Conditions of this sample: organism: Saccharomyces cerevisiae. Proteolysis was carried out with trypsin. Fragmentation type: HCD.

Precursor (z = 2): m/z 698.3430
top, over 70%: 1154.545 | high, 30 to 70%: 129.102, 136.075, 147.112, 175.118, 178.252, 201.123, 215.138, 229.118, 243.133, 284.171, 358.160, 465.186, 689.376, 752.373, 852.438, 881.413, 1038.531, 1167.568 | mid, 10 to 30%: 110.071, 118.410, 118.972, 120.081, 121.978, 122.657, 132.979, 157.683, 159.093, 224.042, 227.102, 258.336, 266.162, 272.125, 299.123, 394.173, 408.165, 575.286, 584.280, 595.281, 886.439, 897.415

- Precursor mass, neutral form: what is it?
  From (m/z − 1.00728) × 2 we get 1394.671 Da.

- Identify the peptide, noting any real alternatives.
  VEEWYGEDLKK
Certainty: 99%

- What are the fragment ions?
  y1-18 = 129.102, Y immonium = 136.075, y1 = 147.112, W immonium = 159.093, a2 = 201.123, b2 = 229.118, b3 = 358.160, y9-18^2 = 575.286, y9^2 = 584.280, y6 = 689.376, y7 = 852.438, y8 = 1038.531, y9 = 1167.568

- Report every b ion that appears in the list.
  b2 and b3.

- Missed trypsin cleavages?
  Yes; the enzyme missed 1, after K10.

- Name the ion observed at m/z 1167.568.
  The peak at m/z 1167.568 is the ion y9, which here means the last 9 residues (EWYGEDLKK), charge 1+.